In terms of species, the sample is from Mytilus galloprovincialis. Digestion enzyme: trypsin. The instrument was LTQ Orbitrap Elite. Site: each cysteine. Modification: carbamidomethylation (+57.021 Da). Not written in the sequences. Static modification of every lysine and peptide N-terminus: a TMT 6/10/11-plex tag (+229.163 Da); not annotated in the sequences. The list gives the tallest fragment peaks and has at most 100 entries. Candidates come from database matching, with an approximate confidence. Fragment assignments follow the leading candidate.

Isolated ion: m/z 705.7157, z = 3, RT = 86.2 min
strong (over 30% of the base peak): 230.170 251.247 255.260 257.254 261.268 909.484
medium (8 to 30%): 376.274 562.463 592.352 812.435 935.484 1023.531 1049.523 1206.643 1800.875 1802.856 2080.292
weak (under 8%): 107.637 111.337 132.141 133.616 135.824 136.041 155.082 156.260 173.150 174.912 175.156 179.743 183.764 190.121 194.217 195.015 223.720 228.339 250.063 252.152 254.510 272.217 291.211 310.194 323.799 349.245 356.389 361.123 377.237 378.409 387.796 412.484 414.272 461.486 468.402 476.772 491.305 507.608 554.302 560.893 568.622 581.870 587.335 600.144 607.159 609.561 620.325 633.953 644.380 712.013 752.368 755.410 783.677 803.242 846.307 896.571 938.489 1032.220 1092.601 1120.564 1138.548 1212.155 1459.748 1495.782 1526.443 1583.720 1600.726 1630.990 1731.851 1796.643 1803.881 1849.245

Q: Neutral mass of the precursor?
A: Neutral mass = 3 × (m/z − 1.00728) = 2114.125 Da.

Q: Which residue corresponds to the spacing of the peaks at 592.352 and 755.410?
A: The match is tyrosine (Y): gap 163.058, residue mass 163.063.

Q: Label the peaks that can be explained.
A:
- 376.27: y1
- 491.31: y2
- 592.35: y3
- 755.41: y4
- 812.44: y5
- 909.48: y6
- 1023.53: y7
- 1138.55: y8
- 377.24: b1
- 620.33: b3
- 1092.60: b5
- 1206.64: b6
- 1120.56: y8-H2O
- 349.25: a1
- 230.17: tag ion

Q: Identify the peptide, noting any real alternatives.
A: FNEKDNPGYTDK, very strong, 99%